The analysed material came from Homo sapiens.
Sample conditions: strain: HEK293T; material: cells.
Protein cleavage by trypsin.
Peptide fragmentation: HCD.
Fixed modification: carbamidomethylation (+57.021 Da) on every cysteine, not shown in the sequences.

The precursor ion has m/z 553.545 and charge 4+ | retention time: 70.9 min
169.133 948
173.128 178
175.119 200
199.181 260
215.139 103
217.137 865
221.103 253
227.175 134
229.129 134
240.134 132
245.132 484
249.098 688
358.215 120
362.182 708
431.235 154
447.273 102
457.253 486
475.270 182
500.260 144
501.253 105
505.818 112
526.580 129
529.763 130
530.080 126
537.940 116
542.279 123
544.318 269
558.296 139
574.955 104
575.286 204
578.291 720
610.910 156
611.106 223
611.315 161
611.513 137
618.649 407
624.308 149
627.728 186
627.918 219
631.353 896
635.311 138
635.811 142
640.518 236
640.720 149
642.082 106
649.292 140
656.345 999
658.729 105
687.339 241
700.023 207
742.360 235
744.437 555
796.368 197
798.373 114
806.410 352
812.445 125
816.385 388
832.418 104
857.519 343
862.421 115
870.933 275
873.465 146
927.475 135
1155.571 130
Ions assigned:
| m/z | ion |
|---|---|
| 175.119 | y1 +R |
| 457.253 | y4 +PGQ |
| 229.129 | y4^2 |
| 558.296 | y5 +T |
| 687.339 | y6 +E |
| 816.385 | y7 +E |
| 501.253 | y9^2 +GK |
| 529.763 | y10^2 +G |
| 1155.571 | y11 +P |
| 578.291 | y11^2 |
| 635.311 | y12^2 +N |
| 742.360 | y14^2 +DV |
| 806.410 | y15^2 +K |
| 537.940 | y15^3 |
| 870.933 | y16^2 +E |
| 927.475 | y17^2 +L |
| 618.649 | y17^3 |
| 656.345 | y18^3 +L |
| 700.023 | y19^3 +M |
| 245.132 | b2 +LM |
| 358.215 | b3 +L |
| 798.373 | y7-H2O |
| 862.421 | y16-NH3^2 |
| 217.137 | a2 |
| 199.181 | int. LL-CO |
| 227.175 | int. LL |
| 635.811 | y12^2 iso1 |
Hits:
1. LMLLEKDVNPGGKEETPGQR (confidence 99%)
PTMs: none
Theoretical neutral mass: 2210.1365 Da
Protein match: Serine/arginine repetitive matrix protein 2 (SRRM2, Q9UQ35)
Protein positions: 96-115
Taxon: Homo sapiens
Residues the ladder does not order: D7-V8, G12-K13, P17-Q19